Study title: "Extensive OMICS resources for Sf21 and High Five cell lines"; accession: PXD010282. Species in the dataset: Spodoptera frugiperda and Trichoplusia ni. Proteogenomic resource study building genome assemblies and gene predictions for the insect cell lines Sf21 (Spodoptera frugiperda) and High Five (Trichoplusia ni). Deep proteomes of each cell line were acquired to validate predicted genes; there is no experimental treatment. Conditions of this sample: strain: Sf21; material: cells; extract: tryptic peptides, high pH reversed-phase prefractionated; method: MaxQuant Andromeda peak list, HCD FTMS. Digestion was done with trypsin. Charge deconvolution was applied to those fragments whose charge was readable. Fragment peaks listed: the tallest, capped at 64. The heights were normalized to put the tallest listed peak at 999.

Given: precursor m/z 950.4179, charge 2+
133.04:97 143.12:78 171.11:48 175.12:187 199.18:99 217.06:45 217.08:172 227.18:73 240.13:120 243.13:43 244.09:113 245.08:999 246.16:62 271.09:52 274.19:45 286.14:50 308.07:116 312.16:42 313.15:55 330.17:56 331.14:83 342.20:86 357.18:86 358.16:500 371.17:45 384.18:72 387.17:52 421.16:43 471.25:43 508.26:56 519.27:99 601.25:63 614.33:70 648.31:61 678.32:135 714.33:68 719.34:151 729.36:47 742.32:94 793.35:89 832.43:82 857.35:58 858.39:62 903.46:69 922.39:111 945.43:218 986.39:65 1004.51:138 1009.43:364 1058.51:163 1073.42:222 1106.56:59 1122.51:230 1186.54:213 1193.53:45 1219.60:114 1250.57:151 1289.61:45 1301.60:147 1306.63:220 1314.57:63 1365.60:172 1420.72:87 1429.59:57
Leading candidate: DELLDGALSEDSM(ox)SM(ox)VR
Confidence: 99%
Modifications: oxidation on M13 and oxidation on M15; Elemental formula: C75H126N20O33S2; Precursor error: -1.3 ppm; Backbone bonds with an ion: 12 of 16; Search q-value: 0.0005; Order not shown by the fragments: D1-E2, G6-A7, S12-M13, S14-M15
Fragment ions:
175.12 → y1
274.19 → y2
508.26 → y4
742.32 → y6
857.35 → y7
986.39 → y8
1073.42 → y9
1314.57 → y12
1429.59 → y13
245.08 → b2
358.16 → b3
471.25 → b4
714.33 → b7
678.32 → y6-CH4SO
793.35 → y7-CH4SO
922.39 → y8-CH4SO
1009.43 → y9-CH4SO
1122.51 → y10-CH4SO
1250.57 → y12-CH4SO
1365.60 → y13-CH4SO
217.08 → a2
330.17 → a3
244.09 → int. DGA
286.14 → int. LDG
342.20 → int. LLD
357.18 → int. LDGA